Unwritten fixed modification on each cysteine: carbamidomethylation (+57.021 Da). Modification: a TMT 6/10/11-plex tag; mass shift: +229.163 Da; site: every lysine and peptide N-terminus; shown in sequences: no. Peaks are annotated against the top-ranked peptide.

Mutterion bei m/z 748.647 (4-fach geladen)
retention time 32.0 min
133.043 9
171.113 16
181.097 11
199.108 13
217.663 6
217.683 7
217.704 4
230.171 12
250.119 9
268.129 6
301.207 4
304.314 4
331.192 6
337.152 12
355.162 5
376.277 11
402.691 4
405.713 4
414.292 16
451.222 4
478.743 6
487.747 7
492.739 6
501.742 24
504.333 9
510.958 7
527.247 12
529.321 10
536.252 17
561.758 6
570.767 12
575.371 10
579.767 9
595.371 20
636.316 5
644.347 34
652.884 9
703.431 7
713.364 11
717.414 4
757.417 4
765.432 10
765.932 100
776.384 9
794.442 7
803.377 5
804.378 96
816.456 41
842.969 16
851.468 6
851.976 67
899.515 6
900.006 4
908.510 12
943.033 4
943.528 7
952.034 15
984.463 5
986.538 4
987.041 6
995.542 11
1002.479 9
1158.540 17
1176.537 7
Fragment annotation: 133.043 = immonium C(cam), 171.113 = int(PT-28), 181.097 = int(PT-18), 199.108 = int(PT), 230.171 = cleaved tag, 301.207 = b1, 376.277 = y1, 414.292 = b2, 504.333 = y2, 510.958 = y9^3, 529.321 = b3, 575.371 = y3, 595.371 = y6^2, 644.347 = b4, 652.884 = y7^2, 703.431 = y4, 757.417 = y9-17^2, 765.932 = y9^2, 776.384 = a5, 804.378 = b5, 816.456 = y10^2, 842.969 = y11-18^2, 851.976 = y11^2, 899.515 = y12-18^2, 900.006 = y12-17^2, 908.510 = y12^2, 943.033 = y13-18^2, 943.528 = y13-17^2, 952.034 = y13^2, 984.463 = b7-18, 986.538 = y14-18^2, 987.041 = y14-17^2, 995.542 = y14^2, 1002.479 = b7, 1158.540 = b9-18, 1176.537 = b9
Match: AIN(+0.98)DCPTSSLATPEDKEQAQK [99%]
Molecular formula: C118[13C]12H214N29[15N]3O45S; Theoretical neutral mass: 2990.5475 Da; Matched intensity: 75%; Backbone bonds with an ion: 17 of 20; Precursor neutral mass: 2990.559 Da; Order not fixed by the main ion series: P6-T7, P13-E14, K16-E17

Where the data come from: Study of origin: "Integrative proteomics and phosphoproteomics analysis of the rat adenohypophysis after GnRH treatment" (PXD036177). The analysed material came from Rattus norvegicus. Proteolysis was carried out with trypsin. Instrument = Q Exactive HF; fragmentation = HCD.